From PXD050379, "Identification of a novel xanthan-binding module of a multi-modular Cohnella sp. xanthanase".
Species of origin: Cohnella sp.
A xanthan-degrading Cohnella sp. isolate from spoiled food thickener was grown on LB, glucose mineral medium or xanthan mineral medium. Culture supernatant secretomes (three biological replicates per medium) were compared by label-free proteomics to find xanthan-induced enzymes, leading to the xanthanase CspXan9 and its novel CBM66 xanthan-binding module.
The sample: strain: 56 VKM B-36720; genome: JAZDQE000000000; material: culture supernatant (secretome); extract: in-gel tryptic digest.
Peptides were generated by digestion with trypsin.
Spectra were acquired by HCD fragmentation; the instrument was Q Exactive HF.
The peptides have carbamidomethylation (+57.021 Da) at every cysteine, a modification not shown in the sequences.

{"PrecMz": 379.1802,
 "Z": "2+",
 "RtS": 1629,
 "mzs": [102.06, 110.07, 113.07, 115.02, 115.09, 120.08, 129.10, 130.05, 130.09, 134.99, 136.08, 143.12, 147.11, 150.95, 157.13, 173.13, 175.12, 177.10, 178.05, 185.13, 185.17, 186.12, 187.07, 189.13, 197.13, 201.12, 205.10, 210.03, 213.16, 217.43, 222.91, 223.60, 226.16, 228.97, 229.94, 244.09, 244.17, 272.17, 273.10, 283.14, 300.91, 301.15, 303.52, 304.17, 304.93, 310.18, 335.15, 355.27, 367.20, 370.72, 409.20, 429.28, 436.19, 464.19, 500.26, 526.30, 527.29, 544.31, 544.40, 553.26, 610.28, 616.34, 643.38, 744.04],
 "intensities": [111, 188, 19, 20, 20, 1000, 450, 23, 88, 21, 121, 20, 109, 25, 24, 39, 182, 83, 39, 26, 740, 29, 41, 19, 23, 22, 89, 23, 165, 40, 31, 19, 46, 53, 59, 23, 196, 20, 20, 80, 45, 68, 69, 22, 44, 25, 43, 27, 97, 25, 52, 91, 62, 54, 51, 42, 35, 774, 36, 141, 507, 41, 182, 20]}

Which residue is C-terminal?
Lysine, K.

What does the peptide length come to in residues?
The peptide is 7 residues long.

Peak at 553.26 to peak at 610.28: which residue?
Difference 57.02, in line with glycine (G) (residue mass 57.02).

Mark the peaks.
y1 = 147.11, y2 = 310.18, y3 = 367.20, y5 = 553.26, y6 = 610.28, b2 = 205.10, y1-H2O = 129.10, y1-NH3 = 130.09, a2 = 177.10, internal-GGE = 244.09, E immonium = 102.06, F immonium = 120.08, Y immonium = 136.08

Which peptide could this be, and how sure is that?
#1 FGGEGYK (prob. 95%)